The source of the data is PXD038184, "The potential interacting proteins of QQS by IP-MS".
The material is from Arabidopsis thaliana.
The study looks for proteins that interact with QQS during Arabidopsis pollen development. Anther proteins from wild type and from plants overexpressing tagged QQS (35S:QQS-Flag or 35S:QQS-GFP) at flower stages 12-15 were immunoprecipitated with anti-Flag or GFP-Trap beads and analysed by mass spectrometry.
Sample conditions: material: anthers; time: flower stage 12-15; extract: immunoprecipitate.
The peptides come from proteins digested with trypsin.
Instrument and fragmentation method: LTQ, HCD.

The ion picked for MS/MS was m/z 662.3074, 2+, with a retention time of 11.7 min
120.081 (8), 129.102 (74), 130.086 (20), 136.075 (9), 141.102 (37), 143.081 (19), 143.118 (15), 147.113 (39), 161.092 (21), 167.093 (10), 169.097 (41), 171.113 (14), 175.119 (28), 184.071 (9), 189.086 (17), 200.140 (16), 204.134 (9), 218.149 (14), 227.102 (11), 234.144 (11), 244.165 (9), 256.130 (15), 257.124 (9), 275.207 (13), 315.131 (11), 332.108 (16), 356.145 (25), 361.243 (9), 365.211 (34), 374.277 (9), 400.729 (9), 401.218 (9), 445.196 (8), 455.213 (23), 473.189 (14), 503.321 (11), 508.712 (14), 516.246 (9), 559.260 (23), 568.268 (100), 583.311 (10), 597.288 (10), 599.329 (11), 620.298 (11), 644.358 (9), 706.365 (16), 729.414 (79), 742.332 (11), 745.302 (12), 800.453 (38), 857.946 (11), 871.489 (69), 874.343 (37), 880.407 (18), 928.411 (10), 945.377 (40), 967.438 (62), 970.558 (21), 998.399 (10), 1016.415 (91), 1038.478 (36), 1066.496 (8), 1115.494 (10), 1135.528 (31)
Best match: STPASC(pam)SEETLK, 90%
Mods: propionamide on C6; Chemical formula: C53H90N14O23S; Mass error: -1.6 ppm; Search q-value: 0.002; Measured neutral mass: 1322.600 Da; Residues whose order the peaks leave open: S1-T2, S7-E9, T10-L11
Peaks accounted for: {"129.102": "y1-H2O", "130.086": "y1-NH3", "147.113": "y1", "161.092": "a2", "189.086": "b2", "256.130": "internal PAS", "361.243": "y3", "559.260": "y10-H2O^2", "568.268": "y10^2", "706.365": "y6", "880.407": "y7", "967.438": "y8", "1038.478": "y9", "1135.528": "y10"}